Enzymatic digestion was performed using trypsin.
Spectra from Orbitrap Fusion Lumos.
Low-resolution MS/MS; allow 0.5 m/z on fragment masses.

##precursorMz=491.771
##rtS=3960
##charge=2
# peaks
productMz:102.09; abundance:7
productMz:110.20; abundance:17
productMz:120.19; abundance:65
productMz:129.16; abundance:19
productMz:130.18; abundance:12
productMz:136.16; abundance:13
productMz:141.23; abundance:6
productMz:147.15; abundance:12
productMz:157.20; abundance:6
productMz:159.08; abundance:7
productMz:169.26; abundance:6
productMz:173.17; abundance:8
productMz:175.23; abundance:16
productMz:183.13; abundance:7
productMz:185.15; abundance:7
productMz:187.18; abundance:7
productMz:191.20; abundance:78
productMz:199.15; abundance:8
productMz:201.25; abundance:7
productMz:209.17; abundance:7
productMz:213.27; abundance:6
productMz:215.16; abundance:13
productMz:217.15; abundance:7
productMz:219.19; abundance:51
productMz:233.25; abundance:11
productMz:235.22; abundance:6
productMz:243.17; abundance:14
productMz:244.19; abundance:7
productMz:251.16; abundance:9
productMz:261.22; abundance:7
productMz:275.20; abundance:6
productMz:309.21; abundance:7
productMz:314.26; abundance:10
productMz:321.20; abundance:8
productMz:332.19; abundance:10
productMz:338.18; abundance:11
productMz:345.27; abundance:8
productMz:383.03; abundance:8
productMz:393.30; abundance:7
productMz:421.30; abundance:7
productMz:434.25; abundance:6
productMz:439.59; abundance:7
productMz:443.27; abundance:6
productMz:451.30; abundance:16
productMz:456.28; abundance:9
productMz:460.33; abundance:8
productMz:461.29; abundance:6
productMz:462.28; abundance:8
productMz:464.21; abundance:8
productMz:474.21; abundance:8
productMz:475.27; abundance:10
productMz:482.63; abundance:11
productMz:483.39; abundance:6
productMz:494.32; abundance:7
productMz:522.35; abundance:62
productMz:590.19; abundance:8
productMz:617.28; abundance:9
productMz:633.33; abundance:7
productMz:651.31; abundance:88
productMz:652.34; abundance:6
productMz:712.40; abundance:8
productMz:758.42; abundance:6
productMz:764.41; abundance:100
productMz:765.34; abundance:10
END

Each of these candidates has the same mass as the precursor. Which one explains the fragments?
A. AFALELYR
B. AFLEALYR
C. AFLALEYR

Candidate B.

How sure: very high
What each peak is:
imm. F 120.19
imm. Y 136.16
y1-H2O 157.20
y1 175.23
a2 191.20
b2-H2O 201.25
b2 219.19
b3-H2O 314.26
y2-NH3 321.20
b3 332.19
y2 338.18
y3-NH3 434.25
b4-H2O 443.27
y3 451.30
y7^2 456.28
b4 461.29
prec-H2O^2 482.63
y4 522.35
y5-H2O 633.33
y5 651.31
y5+i 652.34
y6 764.41
y6+i 765.34